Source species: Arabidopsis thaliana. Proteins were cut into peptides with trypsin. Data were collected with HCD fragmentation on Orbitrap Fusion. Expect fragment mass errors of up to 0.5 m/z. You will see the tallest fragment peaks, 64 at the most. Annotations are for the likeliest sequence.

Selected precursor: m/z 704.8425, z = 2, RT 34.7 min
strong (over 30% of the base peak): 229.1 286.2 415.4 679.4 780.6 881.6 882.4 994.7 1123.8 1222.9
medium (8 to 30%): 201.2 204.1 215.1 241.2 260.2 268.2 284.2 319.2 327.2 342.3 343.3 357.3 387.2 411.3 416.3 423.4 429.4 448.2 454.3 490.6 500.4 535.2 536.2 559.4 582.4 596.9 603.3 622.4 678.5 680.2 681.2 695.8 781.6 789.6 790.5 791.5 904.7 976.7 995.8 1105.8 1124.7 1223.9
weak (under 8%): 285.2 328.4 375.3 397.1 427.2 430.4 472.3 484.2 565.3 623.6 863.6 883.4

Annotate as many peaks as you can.
y2: 204.1
b3-H2O: 268.2
b3: 286.2
y3: 319.2
b4-H2O: 397.1
b4: 415.4
b4 isotope: 416.3
y4: 448.2
a5: 500.4
y5: 535.2
y6: 622.4
y6 isotope: 623.6
y7: 679.4
y7 isotope: 680.2
p-H2O++: 695.8
y8: 780.6
y8 isotope: 781.6
y9-H2O: 863.6
y9: 881.6
y9 isotope: 882.4
y10: 994.7
y10 isotope: 995.8
y11: 1123.8
y11 isotope: 1124.7
y12: 1222.9
y12 isotope: 1223.9

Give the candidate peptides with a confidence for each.
SVVELTTGSSEDGK [confident]

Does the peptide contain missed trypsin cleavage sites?
No, none.

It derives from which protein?
Oligouridylate-binding protein 1C (UBP1C, Q9LJH8), residues 237 to 250 (shared; other genes: 1).

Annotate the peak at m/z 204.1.
m/z 204.1 corresponds to y2, i.e. the last 2 residues (GK), charge 1+.